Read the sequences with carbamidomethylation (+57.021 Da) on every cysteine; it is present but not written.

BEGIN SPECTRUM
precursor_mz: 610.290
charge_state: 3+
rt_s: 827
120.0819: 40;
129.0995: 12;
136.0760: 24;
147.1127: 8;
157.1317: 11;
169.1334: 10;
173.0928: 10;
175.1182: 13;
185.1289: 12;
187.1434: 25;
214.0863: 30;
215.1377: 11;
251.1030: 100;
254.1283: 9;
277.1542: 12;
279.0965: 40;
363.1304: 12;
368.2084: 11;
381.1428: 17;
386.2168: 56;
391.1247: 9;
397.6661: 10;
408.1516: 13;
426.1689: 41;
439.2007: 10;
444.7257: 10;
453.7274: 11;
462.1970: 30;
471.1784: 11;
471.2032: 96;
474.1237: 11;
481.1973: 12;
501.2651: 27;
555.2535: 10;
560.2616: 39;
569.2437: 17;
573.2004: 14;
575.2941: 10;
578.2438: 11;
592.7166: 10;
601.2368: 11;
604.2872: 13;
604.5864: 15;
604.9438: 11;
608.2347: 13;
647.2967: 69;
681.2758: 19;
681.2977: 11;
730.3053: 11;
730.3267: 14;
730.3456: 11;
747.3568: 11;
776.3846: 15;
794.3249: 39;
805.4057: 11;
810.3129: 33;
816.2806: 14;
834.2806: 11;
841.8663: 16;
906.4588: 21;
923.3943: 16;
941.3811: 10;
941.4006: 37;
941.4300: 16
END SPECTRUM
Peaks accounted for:
147.11: y1
681.28: y5
810.31: y6
923.39: y7
462.20: y7++
185.13: b2
805.41: b7
906.46: b8
453.73: b8++
841.87: b14++
444.73: b8-H2O++
501.27: b9-H2O++
157.13: a2
604.29: parent-H2O+++
136.08: immonium Y
Sequences that fit: {"LAKEYEATLEE(+14.02)CCAK": 0.35}

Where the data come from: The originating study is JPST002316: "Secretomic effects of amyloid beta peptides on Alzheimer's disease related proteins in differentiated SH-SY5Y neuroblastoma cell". Organism of origin: Homo sapiens. Recorded for this sample: strain: SH-SY5Y; material: culture medium (secretome); differentiation: retinoic acid and BDNF; dose: 100 µg/mL; medium: DMEM with 10% FBS; method: nanoLC ZenoTOF 7600 DDA. enzyme=trypsin. Fragmentation | HCD.